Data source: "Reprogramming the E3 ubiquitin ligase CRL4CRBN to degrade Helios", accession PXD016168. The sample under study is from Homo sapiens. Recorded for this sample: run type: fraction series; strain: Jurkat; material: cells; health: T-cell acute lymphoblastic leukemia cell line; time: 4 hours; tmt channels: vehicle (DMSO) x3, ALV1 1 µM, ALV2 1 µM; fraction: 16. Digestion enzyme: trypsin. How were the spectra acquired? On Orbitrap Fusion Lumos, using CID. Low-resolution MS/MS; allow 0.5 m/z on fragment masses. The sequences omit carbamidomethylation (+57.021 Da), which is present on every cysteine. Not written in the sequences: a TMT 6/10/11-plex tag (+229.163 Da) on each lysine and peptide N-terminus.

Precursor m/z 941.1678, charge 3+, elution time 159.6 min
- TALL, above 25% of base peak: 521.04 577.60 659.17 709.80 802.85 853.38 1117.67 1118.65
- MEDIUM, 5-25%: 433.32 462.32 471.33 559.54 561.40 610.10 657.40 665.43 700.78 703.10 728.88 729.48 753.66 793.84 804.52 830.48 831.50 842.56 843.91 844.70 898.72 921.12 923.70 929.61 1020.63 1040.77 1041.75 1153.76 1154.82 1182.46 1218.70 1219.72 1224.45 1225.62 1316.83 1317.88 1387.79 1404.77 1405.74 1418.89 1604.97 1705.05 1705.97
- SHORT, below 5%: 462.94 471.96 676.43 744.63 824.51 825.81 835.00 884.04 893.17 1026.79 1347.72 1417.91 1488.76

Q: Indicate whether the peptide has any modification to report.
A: Negative.

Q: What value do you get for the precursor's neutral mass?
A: 2820.482 Da, the result of (m/z minus 1.00728) times 3.

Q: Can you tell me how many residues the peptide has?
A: Its length is 22 residues.

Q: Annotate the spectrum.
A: y2+ at 433.32, b8++ at 521.04, y8++ at 559.54, y3+ at 561.40, b9++ at 577.60, y9++ at 610.10, b10++ at 659.17, y4+ at 676.43, y11++ at 703.10, b11++ at 709.80, y12-H2O++ at 744.63, y12++ at 753.66, b13++ at 802.85, y5+ at 804.52, b6-H2O+ at 824.51, y13++ at 835.00, b6+ at 842.56, b14++ at 853.38, b7-H2O+ at 923.70, y7+ at 1020.63, b8+ at 1040.77, b8+ M+1 at 1041.75, y8+ at 1117.67, y8+ M+1 at 1118.65, b9+ at 1153.76, b9+ M+1 at 1154.82, y9+ at 1218.70, b10+ at 1316.83, b10+ M+1 at 1317.88, y10+ at 1347.72, y11-NH3+ at 1387.79, y11+ at 1404.77, b11+ at 1417.91, y12-NH3+ at 1488.76, b14+ at 1705.05

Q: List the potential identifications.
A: APTIETVVLYTGETPSEQDQGK (99%)